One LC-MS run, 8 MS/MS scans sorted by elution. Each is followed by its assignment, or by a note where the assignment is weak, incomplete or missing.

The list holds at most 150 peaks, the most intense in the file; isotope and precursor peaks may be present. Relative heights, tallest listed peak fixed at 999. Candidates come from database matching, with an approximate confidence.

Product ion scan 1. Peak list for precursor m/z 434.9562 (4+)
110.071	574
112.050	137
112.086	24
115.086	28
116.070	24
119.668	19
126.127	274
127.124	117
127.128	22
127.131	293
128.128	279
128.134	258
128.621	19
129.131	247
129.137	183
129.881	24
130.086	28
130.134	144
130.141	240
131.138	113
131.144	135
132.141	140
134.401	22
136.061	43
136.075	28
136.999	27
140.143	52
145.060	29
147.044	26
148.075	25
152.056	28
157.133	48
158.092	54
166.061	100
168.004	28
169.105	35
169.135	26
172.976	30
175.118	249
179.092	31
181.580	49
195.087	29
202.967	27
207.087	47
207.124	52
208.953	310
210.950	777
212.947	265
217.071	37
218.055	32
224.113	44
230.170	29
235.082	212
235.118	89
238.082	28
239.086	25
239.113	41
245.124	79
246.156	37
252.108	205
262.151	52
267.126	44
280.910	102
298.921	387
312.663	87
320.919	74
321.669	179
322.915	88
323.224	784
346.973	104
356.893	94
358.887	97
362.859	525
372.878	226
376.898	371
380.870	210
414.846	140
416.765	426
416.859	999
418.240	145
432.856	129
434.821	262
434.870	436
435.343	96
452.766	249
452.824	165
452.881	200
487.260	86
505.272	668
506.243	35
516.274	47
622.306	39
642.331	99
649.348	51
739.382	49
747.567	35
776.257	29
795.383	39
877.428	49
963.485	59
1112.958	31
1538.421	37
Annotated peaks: H immonium (110.071), R-NH3 immonium (112.086), reporter (126.127), reporter (127.124), reporter (127.128), reporter (127.131), reporter (128.128), reporter (128.134), reporter (129.131), reporter (129.137), reporter (130.134), reporter (130.141), reporter (131.138), reporter (131.144), reporter (132.141), y1-NH3 (158.092), y1 (175.118), y2-NH3 (245.124), y2 (262.151), y6-H2O++ (312.663), y6++ (321.669), y4 (418.240), y5-H2O (487.260), y5 (505.272), y6 (642.331), y7 (739.382)
Candidates:
1) [TMTpro]-NHTSSS[Phospho]PHSGVSR: low
2) [TMTpro]-NHTSS[Phospho]SPHSGVSR: very low
3) [TMTpro]-NHT[Phospho]SSSPHSGVSR: very low
4) [TMTpro]-NHTS[Phospho]SSPHSGVSR: very low
Protein: Mitogen-activated protein kinase kinase kinase 3 (Map3k3, Q61084); Protein positions: 126-138; Organism: Mus musculus

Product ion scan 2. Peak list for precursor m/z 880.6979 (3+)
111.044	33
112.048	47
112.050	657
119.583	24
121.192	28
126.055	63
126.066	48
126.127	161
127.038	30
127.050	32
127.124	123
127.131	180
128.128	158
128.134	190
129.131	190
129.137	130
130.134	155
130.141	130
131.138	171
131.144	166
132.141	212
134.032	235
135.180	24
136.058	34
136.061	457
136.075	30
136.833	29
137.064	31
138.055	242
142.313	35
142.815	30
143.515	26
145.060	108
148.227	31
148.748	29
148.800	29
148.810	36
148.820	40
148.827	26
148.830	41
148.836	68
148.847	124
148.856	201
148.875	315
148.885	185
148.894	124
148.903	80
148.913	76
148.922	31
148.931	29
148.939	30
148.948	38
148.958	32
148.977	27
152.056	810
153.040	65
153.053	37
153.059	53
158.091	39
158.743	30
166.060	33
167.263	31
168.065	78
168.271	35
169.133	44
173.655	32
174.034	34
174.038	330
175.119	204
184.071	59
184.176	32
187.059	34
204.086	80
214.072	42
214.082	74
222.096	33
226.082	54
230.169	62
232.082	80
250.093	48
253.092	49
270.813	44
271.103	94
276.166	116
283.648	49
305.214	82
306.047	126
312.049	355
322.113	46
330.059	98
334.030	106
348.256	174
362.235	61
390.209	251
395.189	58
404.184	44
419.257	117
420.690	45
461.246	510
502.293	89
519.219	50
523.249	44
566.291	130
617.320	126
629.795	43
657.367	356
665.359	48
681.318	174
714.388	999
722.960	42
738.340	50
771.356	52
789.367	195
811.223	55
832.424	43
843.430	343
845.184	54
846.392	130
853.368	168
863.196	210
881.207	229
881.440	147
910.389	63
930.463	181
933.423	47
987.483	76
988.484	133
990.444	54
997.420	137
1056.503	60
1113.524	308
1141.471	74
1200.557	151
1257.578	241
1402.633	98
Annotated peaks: reporter (126.127), reporter (127.124), reporter (127.131), reporter (128.128), reporter (128.134), reporter (129.131), reporter (129.137), reporter (130.134), reporter (130.141), reporter (131.138), reporter (131.144), reporter (132.141), y1-NH3 (158.091), y1 (175.119), y2 (276.166), cleaved tag (305.214), b1 (362.235), y3 (390.209), b2 (419.257), y4 (461.246), b3-CH4SO (502.293), b3 (566.291), b4-CH4SO (617.320), y6 (657.367), b4 (681.318), y7 (714.388), b5 (738.340), b6-CH4SO (789.367), y8 (843.430), b7-CH4SO (846.392), b6 (853.368), b7 (910.389), y9 (930.463), b8-CH4SO (933.423), y10 (987.483), b9-CH4SO (990.444), b8 (997.420), y11-H3PO4 (1056.503), y12-H3PO4 (1113.524), b10 (1141.471), y13-H3PO4 (1200.557), y14-H3PO4 (1257.578)
Candidates:
1) [TMTpro]-GGM[Oxidation]DGDGSGSGSGSGS[Phospho]GSEGPVANTR: very high
Explained intensity: 47%; Bond coverage: 18 of 25; Protein: PHD finger protein 3 (Phf3, B2RQG2); Protein positions: 1601-1626; Organism: Mus musculus

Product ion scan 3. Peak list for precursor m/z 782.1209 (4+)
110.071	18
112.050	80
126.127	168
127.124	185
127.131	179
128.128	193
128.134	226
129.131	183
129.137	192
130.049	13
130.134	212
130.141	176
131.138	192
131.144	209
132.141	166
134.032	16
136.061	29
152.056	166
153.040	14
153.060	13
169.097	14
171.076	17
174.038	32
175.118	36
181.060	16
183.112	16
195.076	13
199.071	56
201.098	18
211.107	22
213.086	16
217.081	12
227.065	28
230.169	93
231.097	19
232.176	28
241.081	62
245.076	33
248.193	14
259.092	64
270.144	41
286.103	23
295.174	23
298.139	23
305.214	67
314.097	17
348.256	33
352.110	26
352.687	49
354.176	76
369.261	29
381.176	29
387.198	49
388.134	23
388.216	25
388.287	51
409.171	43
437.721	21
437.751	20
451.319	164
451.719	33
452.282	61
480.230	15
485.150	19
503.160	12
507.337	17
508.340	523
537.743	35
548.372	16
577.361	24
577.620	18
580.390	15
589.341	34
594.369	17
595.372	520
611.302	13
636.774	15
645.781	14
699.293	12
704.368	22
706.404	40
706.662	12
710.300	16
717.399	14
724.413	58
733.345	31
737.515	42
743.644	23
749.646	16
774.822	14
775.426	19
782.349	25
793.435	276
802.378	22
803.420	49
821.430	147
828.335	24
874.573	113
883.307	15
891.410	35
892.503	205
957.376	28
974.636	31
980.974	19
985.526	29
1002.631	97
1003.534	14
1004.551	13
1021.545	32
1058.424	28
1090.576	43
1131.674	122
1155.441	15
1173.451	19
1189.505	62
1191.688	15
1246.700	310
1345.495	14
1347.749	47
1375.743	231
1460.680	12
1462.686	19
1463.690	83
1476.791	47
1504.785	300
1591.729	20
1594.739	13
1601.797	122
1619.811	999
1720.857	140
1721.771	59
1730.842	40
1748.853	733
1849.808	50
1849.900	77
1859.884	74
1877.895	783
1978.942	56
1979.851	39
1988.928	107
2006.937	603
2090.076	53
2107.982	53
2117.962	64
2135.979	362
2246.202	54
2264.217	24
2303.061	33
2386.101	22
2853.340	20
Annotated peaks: H immonium (110.071), reporter (126.127), reporter (127.124), reporter (127.131), reporter (128.128), reporter (128.134), reporter (129.131), reporter (129.137), reporter (130.134), reporter (130.141), reporter (131.138), reporter (131.144), reporter (132.141), internal-ES-H2O (199.071), internal-ES (217.081), internal-ED-H2O (227.065), internal-EE-CO (231.097), internal-EE-H2O (241.081), internal-ED (245.076), internal-EE (259.092), cleaved tag (305.214), b1++ (369.261), internal-EEE (388.134), y1 (451.319), internal-EDEE (503.160), y2 (508.340), y3-H2O (577.361), y3 (595.372), y4-H2O (706.404), y4 (724.413), b1 (737.515), y5-H3PO4 (793.435), b2 (874.573), y5 (891.410), y6-H3PO4 (892.503), a3 (974.636), b3 (1002.631), y7-H3PO4 (1021.545), b4 (1131.674), b5 (1246.700), a6 (1347.749), b6 (1375.743), a7 (1476.791), b7 (1504.785), b8-H2O (1601.797), b8 (1619.811), a9 (1720.857), b9-H2O (1730.842), b9 (1748.853), a10 (1849.900), b10-H2O (1859.884), b10 (1877.895), a11 (1978.942), b11-H2O (1988.928), b11 (2006.937), a12 (2107.982), b12-H2O (2117.962), b12 (2135.979)
Candidates:
1) [TMTpro]-K[TMTpro]HQEDEEDEEEEVS[Phospho]ESGK[TMTpro]: very high
Explained intensity: 78%; Bond coverage: 17 of 17

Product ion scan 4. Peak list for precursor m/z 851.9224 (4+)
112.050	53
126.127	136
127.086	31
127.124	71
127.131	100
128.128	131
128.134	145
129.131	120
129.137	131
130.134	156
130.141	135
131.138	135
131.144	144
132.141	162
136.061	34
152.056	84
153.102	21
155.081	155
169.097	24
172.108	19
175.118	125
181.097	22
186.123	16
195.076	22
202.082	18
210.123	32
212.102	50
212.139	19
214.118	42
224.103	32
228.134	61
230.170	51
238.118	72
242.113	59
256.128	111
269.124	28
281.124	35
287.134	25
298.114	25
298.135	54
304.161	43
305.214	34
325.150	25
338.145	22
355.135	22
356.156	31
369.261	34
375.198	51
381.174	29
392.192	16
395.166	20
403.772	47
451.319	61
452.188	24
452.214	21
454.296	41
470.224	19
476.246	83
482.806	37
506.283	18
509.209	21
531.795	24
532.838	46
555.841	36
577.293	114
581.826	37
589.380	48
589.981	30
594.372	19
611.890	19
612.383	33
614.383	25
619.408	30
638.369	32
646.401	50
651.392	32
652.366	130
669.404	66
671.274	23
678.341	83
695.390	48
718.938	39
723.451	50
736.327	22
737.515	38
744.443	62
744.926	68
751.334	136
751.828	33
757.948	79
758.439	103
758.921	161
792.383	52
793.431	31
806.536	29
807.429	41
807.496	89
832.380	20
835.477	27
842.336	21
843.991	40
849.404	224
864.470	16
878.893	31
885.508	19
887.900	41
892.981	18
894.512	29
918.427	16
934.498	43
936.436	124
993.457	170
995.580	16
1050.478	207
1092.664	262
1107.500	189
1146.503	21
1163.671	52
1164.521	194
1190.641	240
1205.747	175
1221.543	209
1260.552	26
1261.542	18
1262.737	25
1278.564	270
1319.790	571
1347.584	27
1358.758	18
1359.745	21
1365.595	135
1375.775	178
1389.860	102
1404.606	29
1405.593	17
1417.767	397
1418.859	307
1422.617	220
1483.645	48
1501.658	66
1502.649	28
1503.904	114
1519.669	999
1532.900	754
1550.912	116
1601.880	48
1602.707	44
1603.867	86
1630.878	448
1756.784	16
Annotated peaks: reporter (126.127), internal-PG-CO (127.086), reporter (127.124), reporter (127.131), reporter (128.128), reporter (128.134), reporter (129.131), reporter (129.137), reporter (130.134), reporter (130.141), reporter (131.138), reporter (131.144), reporter (132.141), internal-PG (155.081), y1 (175.118), internal-NV-CO (186.123), internal-GSG (202.082), internal-NP (212.102), internal-NV (214.118), internal-PGS-H2O (224.103), internal-LN (228.134), internal-PGT-H2O (238.118), internal-PGS (242.113), internal-PGT (256.128), internal-NPG (269.124), y2-NH3 (287.134), y2 (304.161), cleaved tag (305.214), internal-PGSGG (356.156), b1++ (369.261), y3 (375.198), b2-H3PO4++ (403.772), b3-H3PO4++ (454.296), y4 (476.246), b4-H3PO4++ (482.806), b4++ (531.795), y5 (577.293), b6++ (652.366), y6 (678.341), b1 (737.515), y18-H2O++ (751.334), y18-H2O++ iso1 (751.828), b8++ (758.921), y7 (792.383), b2-H3PO4 (806.536), b9-NH3++ (807.429), y8-NH3 (832.380), b11-H3PO4++ (843.991), y8 (849.404), b10++ (864.470), y21-H2O++ (878.893), y21++ (887.900), b11++ (892.981), b12-H3PO4++ (894.512), y9-H2O (918.427), b12-H2O++ (934.498), y9 (936.436), y10 (993.457), y11 (1050.478), b5-H3PO4 (1092.664), y12 (1107.500), y13-H2O (1146.503), y13 (1164.521), b5 (1190.641), b6-H3PO4 (1205.747), y14 (1221.543), y15-H2O (1260.552), y15 (1278.564), b7-H3PO4 (1319.790), y16-H2O (1347.584), y16 (1365.595), y17-H2O (1404.606), b7 (1417.767), b8-H3PO4 (1418.859), y17 (1422.617), y18-H2O (1501.658), y18-H2O iso1 (1502.649), y18 (1519.669), b9-H3PO4 (1532.900), y19-H2O (1602.707), b9 (1630.878), y21-H2O (1756.784)
Candidates:
1) [TMTpro]-K[TMTpro]S[Phospho]TGQLNVNPGTPGSGGGGGGSGNTTTAER: high
Explained intensity: 78%; Bond coverage: 27 of 29; Protein: Protein furry homolog (Fry, E9Q8I9); Protein positions: 1954-1983; Organism: Mus musculus

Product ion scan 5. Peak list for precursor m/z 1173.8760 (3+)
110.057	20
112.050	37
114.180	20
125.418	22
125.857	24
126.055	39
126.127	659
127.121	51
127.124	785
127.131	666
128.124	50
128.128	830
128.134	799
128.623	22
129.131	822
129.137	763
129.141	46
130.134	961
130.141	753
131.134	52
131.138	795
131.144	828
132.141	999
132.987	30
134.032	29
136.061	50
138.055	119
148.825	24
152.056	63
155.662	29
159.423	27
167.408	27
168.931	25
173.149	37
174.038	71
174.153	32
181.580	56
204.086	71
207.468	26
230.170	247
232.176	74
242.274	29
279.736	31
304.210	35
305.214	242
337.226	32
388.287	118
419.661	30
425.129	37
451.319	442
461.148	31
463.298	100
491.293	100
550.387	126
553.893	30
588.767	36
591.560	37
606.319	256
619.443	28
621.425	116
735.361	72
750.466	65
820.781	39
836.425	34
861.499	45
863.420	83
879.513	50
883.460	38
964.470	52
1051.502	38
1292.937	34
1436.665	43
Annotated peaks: reporter (126.127), reporter (127.121), reporter (127.124), reporter (127.131), reporter (128.124), reporter (128.128), reporter (128.134), reporter (129.131), reporter (129.137), reporter (129.141), reporter (130.134), reporter (130.141), reporter (131.134), reporter (131.138), reporter (131.144), reporter (132.141), cleaved tag (305.214), y1 (451.319), a1 (463.298), b1 (491.293), y2 (550.387), b2 (606.319), y3 (621.425), b3 (735.361), y4 (750.466), y5-H2O (861.499), b4 (863.420), y5 (879.513), b5 (964.470), b6 (1051.502), y10-H3PO4 (1436.665)
Candidates:
1) [TMTpro]-WDEQTSNTK[TMTpro]GDDDEES[Phospho]DEEAVK[TMTpro]: high
2) [TMTpro]-WDEQTSNT[Phospho]K[TMTpro]GDDDEESDEEAVK[TMTpro]: very low
Explained intensity: 86%; Bond coverage: 11 of 21; Protein: U4/U6 small nuclear ribonucleoprotein Prp3 (Prpf3, Q922U1); Protein positions: 604-625; Organism: Mus musculus

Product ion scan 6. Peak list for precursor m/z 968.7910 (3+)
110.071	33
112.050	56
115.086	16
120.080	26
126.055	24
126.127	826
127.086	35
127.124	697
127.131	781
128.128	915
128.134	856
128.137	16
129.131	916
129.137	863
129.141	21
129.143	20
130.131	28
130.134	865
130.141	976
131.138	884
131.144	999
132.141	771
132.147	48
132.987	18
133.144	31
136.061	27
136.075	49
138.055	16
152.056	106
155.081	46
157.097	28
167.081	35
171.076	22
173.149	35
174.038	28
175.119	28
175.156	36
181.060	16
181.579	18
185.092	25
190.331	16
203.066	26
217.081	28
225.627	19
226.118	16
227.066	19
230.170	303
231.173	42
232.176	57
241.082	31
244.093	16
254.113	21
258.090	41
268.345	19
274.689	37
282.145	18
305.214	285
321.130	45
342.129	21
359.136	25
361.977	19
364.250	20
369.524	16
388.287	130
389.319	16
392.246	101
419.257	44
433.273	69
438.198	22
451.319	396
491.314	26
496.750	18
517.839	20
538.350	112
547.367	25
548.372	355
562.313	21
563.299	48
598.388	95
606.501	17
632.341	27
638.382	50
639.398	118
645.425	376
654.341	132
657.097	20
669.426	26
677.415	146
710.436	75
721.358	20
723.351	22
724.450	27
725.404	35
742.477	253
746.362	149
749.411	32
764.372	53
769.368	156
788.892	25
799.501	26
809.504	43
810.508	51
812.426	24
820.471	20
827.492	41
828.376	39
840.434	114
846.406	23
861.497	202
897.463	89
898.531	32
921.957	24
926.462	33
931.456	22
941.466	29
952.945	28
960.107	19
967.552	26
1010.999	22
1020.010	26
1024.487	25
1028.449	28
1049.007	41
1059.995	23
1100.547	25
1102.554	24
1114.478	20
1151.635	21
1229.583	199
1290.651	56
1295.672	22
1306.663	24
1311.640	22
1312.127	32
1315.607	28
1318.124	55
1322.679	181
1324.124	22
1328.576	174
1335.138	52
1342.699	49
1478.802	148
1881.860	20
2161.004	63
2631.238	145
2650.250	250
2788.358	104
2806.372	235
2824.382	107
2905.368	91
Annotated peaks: F immonium (120.080), reporter (126.127), reporter (127.124), reporter (127.131), reporter (128.128), reporter (128.134), reporter (128.137), reporter (129.131), reporter (129.137), reporter (129.141), reporter (129.143), reporter (130.131), reporter (130.134), reporter (130.141), reporter (131.138), reporter (131.144), reporter (132.141), reporter (132.147), reporter (133.144), cleaved tag (305.214), a1 (364.250), b1 (392.246), y1 (451.319), y2 (598.388), b3 (654.341), y3 (669.426), b4 (769.368), y12++ (788.892), y5 (827.492), b12++ (828.376), y13++ (846.406), y6 (898.531), b7 (1114.478), y9-H3PO4 (1151.635), b9 (1328.576), y12-H3PO4 (1478.802)
Candidates:
1) [TMTpro]-SFDDEESVDGNRPSS[Phospho]AASAFK[TMTpro]: moderate
2) [TMTpro]-SFDDEESVDGNRPS[Phospho]SAASAFK[TMTpro]: very low
Protein: CLIP-associating protein 2 (Clasp2, Q8BRT1); Protein positions: 14-34; Organism: Mus musculus

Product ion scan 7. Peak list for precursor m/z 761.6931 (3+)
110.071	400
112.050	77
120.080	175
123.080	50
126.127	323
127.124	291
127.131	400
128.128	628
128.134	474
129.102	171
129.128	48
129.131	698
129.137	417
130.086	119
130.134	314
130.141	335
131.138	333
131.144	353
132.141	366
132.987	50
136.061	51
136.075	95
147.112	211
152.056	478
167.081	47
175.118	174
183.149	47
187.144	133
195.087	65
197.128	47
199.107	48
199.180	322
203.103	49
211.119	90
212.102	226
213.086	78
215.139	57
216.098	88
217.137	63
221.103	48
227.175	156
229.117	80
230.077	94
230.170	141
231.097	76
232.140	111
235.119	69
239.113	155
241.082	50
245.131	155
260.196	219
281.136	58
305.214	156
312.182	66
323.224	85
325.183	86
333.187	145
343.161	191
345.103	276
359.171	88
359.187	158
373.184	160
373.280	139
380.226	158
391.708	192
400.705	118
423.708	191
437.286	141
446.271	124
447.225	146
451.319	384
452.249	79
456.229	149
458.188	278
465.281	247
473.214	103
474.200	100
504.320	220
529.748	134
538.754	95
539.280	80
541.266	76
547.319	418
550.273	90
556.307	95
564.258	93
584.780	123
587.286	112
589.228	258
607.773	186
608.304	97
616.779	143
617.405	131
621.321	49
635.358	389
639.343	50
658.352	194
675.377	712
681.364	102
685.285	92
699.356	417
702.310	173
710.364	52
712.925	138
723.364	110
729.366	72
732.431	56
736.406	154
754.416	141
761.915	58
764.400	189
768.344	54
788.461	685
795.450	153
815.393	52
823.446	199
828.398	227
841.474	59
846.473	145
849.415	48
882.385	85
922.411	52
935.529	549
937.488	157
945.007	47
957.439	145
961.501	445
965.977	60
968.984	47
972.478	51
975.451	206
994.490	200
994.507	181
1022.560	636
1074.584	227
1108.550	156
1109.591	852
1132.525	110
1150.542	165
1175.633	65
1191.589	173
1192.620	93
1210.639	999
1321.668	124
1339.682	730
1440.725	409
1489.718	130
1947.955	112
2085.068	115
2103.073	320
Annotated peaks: H immonium (110.071), F immonium (120.080), reporter (126.127), reporter (127.124), reporter (127.131), reporter (128.128), reporter (128.134), reporter (129.128), reporter (129.131), reporter (129.137), reporter (130.134), reporter (130.141), reporter (131.138), reporter (131.144), reporter (132.141), y1 (175.118), y2 (232.140), cleaved tag (305.214), y3 (333.187), b4-H3PO4++ (373.184), b5-H3PO4++ (423.708), y4 (446.271), b1 (452.249), b7-H3PO4++ (538.754), b2 (539.280), y5 (547.319), b3-H3PO4 (608.304), y6-NH3 (658.352), y6 (675.377), y7 (788.461), y8 (935.529), b6-H3PO4 (975.451), y9 (1022.560), y10 (1109.591), y11-H2O (1192.620), y11 (1210.639), y12-H2O (1321.668), y12 (1339.682), y13 (1440.725)
Candidates:
1) [TMTpro]-M[Oxidation]SS[Phospho]HTETSSFLQTLTGR: high
2) [TMTpro]-M[Oxidation]S[Phospho]SHTETSSFLQTLTGR: very low
Explained intensity: 48%; Bond coverage: 15 of 16; Protein: Dedicator of cytokinesis protein 7 (Dock7, Q8R1A4); Protein positions: 961-977; Organism: Mus musculus

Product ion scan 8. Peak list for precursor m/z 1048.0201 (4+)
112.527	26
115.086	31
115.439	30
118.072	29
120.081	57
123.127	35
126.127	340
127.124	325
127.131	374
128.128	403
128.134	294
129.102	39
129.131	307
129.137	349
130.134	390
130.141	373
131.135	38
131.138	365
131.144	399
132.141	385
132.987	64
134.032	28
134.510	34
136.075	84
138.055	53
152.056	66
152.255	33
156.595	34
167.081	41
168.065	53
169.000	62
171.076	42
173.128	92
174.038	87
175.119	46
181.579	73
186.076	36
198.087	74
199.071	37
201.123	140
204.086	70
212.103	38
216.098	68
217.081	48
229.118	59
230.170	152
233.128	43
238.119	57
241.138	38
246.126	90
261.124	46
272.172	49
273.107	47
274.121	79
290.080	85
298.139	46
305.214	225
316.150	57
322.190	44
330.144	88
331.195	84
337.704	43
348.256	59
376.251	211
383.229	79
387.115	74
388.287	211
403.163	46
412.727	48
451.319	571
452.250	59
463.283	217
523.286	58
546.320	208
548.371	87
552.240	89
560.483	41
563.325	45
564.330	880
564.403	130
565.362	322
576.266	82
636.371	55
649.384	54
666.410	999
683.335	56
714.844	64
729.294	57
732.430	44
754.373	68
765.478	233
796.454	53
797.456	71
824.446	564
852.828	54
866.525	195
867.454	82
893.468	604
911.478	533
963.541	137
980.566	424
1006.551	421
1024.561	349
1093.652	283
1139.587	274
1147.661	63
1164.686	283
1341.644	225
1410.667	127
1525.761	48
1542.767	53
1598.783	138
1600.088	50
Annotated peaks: reporter (126.127), reporter (127.124), reporter (127.131), reporter (128.128), reporter (128.134), reporter (129.131), reporter (129.137), reporter (130.134), reporter (130.141), reporter (131.135), reporter (131.138), reporter (131.144), reporter (132.141), Y immonium (136.075), internal-SI-CO (173.128), internal-NT-H2O (198.087), internal-SI (201.123), internal-NT (216.098), internal-ID (229.118), internal-PY-CO (233.128), internal-C[Carbamidomethyl]I-CO (246.126), internal-PY (261.124), internal-C[Carbamidomethyl]I (274.121), internal-EC[Carbamidomethyl] (290.080), internal-SID-H2O (298.139), cleaved tag (305.214), internal-SID (316.150), a1 (348.256), b1 (376.251), internal-PTLA (383.229), internal-EC[Carbamidomethyl]I (403.163), y1 (451.319), b2 (463.283), b3-H2O (546.320), b3 (564.330), y2 (565.362), internal-PYSID (576.266), y3-NH3 (649.384), y3 (666.410), y4 (765.478), a5 (796.454), b5 (824.446), y5 (866.525), b6-H2O (893.468), b6 (911.478), y6-NH3 (963.541), y6 (980.566), b7-H2O (1006.551), b7 (1024.561), y7 (1093.652), b8 (1139.587), y8-NH3 (1147.661), y8 (1164.686), b10 (1341.644), b11-H2O (1410.667), b13 (1598.783)
Candidates:
1) [TMTpro]-ASTPYSIDSDSLGMEC[Carbamidomethyl]IISGSAS[Phospho]PTLAINTVTNK[TMTpro]: low
2) [TMTpro]-ASTPYSIDSDSLGMEC[Carbamidomethyl]IIS[Phospho]GSASPTLAINTVTNK[TMTpro]: very low
3) [TMTpro]-ASTPYSIDSDSLGMEC[Carbamidomethyl]IISGS[Phospho]ASPTLAINTVTNK[TMTpro]: very low
4) [TMTpro]-ASTPYSIDSDSLGMEC[Carbamidomethyl]IISGSASPT[Phospho]LAINTVTNK[TMTpro]: very low
Protein: Forkhead box protein J3 (Foxj3, Q8BUR3); Protein positions: 177-210; Organism: Mus musculus

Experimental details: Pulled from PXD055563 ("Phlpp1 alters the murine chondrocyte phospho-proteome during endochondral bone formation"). The sample under study is from Mus musculus. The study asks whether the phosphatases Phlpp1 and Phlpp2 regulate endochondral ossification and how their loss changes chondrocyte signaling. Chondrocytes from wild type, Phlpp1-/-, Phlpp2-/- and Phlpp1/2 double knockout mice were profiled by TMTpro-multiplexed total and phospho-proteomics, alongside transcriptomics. Experimental condition: material: chondrocytes; extract: phosphopeptide enriched (Fe-NTA); fraction: 01. The proteins underwent trypsin digestion. Run on Orbitrap Fusion Lumos.